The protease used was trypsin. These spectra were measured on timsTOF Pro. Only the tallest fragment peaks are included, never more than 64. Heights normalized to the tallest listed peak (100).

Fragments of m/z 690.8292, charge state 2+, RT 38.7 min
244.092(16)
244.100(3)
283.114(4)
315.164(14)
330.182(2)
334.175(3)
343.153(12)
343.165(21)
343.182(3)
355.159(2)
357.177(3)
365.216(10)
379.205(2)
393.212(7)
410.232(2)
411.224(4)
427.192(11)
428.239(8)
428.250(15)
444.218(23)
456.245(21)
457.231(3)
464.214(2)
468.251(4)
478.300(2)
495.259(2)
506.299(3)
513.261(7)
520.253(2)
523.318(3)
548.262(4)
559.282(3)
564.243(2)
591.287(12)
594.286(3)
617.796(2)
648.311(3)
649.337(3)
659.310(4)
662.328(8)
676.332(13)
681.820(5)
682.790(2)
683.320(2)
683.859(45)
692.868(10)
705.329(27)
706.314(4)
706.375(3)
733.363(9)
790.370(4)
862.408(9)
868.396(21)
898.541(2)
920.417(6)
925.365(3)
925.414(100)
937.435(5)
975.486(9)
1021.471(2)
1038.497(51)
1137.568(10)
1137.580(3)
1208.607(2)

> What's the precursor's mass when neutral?
1379.644 Da [(m/z − 1.00728) × 2].

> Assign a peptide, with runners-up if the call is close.
N[Deamidated]GAVLGYNFPGDR
ID confidence: firm, 98%

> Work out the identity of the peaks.
925.414 y8, 1038.497 y9, 705.329 y6, 444.218 y4, 868.396 y7, 343.165 b4, 456.245 b5, 244.092 b3, 428.250 a5, 315.164 a4, 676.332 b7, 591.287 y5, 427.192 y4-NH3, 1137.568 y10, 513.261 b6, 920.417 b9-NH3, 937.435 b9, 681.820 precursor-H2O++, 659.310 b7-NH3, 790.370 b8, 334.175 internal LGY, 495.259 b6-H2O, 1208.607 y11, 1021.471 y9-NH3

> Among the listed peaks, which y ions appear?
y4, y5, y6, y7, y8, y9, y10 and y11.